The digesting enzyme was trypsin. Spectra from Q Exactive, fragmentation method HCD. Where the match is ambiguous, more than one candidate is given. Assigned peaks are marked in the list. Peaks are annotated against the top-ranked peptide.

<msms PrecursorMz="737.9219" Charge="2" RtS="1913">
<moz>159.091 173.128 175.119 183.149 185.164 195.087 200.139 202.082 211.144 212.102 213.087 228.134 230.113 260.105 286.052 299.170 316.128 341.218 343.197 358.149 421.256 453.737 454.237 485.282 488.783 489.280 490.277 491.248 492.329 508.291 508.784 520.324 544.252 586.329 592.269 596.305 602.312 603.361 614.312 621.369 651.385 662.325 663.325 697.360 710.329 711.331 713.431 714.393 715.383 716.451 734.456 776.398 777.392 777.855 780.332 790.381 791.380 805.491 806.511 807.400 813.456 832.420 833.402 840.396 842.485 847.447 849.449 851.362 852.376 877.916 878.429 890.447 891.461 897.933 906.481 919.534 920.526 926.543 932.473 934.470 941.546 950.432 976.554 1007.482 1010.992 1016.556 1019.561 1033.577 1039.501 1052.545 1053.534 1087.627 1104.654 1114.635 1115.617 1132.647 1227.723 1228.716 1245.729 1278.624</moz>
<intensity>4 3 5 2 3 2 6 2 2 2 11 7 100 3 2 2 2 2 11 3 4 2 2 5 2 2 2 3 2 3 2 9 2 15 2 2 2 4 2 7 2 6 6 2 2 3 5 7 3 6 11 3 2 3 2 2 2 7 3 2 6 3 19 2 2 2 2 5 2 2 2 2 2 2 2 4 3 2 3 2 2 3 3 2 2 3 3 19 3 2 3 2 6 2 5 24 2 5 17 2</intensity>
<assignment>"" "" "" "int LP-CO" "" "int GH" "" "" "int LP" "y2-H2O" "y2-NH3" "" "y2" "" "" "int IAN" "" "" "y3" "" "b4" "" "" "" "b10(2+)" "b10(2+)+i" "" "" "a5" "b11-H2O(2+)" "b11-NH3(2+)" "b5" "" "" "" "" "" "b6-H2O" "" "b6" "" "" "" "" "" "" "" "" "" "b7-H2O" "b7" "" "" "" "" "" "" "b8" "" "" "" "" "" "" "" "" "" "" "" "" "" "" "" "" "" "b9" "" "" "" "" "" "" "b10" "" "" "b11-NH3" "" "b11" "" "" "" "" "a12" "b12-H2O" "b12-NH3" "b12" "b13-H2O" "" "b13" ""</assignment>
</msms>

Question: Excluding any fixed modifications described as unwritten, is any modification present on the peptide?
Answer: No, nothing to report.

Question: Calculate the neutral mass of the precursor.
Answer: M = (m/z − 1.00728) × 2 = 1473.829 Da.

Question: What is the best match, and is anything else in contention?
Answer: LLGHVTIANGGVLPN (confidence 99%)

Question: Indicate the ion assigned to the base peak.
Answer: m/z 230.113: y2, the last 2 residues (PN), charge 1+.

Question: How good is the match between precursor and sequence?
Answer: By calculation the m/z is 737.9225, which means an error of -0.8 ppm.

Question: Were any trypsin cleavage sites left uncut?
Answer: Count: 0.